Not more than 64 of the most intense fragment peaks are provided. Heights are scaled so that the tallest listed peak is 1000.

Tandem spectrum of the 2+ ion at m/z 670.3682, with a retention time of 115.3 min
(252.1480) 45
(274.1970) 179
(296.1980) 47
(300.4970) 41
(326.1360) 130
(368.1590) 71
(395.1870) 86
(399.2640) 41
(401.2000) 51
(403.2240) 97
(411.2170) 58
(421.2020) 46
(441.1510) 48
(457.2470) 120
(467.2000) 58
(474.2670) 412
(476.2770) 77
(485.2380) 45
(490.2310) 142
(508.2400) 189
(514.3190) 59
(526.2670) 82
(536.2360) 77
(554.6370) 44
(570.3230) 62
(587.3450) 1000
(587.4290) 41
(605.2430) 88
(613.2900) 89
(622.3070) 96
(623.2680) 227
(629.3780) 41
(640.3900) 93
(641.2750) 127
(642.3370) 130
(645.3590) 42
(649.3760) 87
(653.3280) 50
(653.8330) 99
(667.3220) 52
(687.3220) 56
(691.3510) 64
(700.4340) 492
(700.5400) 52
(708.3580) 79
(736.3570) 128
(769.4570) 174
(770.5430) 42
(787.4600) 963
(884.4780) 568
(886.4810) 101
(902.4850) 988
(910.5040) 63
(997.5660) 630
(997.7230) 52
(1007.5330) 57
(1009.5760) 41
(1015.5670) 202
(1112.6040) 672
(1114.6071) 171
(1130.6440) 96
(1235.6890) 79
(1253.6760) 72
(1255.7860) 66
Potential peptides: none found
Measured neutral mass: 1338.722 Da

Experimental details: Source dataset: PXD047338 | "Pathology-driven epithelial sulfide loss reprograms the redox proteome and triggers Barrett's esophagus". Material from Homo sapiens was analysed. Sample details: material: esophageal biopsy. The enzyme used for digestion was trypsin. What were the spectra measured on? timsTOF Pro 2.